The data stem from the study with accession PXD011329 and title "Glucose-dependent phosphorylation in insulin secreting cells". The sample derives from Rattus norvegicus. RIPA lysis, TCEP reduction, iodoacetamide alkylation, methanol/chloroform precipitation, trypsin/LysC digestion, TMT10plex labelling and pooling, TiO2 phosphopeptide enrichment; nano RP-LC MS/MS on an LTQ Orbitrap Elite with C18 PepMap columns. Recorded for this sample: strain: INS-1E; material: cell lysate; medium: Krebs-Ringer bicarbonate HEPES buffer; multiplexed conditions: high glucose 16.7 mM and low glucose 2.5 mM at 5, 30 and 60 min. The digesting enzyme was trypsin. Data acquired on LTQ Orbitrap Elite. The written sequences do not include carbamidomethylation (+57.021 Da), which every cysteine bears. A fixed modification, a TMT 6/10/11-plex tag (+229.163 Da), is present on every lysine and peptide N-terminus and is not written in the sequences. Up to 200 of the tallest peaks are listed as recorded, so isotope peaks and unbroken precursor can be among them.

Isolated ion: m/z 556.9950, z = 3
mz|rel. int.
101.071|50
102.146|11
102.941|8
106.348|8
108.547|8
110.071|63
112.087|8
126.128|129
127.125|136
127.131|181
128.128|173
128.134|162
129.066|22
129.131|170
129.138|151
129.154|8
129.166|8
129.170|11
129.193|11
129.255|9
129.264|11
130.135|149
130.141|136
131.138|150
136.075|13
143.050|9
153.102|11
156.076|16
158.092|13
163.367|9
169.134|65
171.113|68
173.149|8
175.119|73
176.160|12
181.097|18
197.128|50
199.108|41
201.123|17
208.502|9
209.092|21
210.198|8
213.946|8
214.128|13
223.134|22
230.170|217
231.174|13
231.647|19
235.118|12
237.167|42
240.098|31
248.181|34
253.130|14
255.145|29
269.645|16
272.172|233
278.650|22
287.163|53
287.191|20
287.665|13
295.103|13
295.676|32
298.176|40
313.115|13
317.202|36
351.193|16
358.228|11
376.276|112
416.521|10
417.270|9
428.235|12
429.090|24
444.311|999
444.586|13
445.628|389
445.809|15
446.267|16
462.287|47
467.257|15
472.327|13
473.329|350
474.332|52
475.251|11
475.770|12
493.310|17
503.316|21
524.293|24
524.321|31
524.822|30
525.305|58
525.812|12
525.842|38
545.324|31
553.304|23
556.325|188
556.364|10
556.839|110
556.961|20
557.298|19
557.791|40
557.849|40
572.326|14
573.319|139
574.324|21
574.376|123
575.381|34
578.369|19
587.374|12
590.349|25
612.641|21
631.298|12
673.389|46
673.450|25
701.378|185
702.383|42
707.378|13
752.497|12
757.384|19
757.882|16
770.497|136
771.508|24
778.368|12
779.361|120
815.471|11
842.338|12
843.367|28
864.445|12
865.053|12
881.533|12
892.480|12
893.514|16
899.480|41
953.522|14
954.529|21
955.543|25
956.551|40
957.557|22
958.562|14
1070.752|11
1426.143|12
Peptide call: SQQQPTPVTPK
Conf.: almost certain
PTMs: only the fixed ones; Theoretical neutral mass: 1667.9612 Da; Precursor mass error: +1.2 ppm; Share of listed intensity explained: 44%; Cleavages seen: 8 of 10; Protein match: Histone acetyltransferase KAT7 (Kat7, Q810T5); Protein positions: 81-91; Taxon: Rattus norvegicus; Measured neutral mass: 1667.963 Da; Order not fixed by the main ion series: P5-T6
Explained peaks: y2 (473.33); tag ion (230.17); b4 (701.38); reporter (127.13); reporter (128.13); reporter (129.13); reporter (128.13); reporter (129.14); reporter (131.14); reporter (130.14); b3 (573.32); reporter (127.13); reporter (130.14); y5 (770.50); reporter (126.13); y3 (574.38); y1 (376.28); y2 iso1 (474.33); imm. Q (101.07); y2^2 (237.17); b4 iso1 (702.38); b6 (899.48); int(TPV) (298.18); b1 (317.20); y3 iso1 (575.38); a3 (545.32); y4 (673.45); b3 iso1 (574.32); tag ion iso1 (231.17); b2-NH3 (428.24); y3-H2O (556.36); a2 (417.27)